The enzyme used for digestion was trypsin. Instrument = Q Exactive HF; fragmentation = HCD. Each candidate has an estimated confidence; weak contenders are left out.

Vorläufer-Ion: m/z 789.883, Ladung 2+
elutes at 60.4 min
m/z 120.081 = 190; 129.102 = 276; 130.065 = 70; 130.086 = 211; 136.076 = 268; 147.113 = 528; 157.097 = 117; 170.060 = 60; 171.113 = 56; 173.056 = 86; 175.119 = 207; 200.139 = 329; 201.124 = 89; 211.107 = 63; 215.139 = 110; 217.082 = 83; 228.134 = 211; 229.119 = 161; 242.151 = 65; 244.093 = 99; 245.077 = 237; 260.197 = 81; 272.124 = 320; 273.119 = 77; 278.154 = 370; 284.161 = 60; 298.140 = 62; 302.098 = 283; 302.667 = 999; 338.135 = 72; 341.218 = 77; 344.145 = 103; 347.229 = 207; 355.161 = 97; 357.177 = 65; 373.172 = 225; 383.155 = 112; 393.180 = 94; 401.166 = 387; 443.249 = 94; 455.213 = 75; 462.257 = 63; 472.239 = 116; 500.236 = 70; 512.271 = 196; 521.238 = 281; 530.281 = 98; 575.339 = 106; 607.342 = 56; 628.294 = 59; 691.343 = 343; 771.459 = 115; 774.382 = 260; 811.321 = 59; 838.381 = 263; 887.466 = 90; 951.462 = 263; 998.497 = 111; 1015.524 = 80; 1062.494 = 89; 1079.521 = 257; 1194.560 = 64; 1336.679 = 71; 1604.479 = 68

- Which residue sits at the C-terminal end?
  K, that is, lysine.

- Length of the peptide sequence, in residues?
  Number of residues: 15.

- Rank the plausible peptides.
  VGDEVQIM[Oxidation]GLGADMK [very high]

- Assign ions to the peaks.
  a2 129.102; y1-NH3 130.086; y1 147.113; b2 157.097; int. GLG 228.134; int. LGA 242.151; int. GAD 244.093; b3 272.124; y2 278.154; int. GDE 302.098; int. VQI 341.218; int. DEV 344.145; int. EVQ 357.177; a4 373.172; b4-H2O 383.155; y3 393.180; b4 401.166; a5 472.239; b5 500.236; y5 521.238; b6 628.294; y7 691.343; y8-CH4SO 774.382; y8 838.381; y9-CH4SO 887.466; y9 951.462; y10-CH4SO 1015.524; y10-NH3 1062.494; y10 1079.521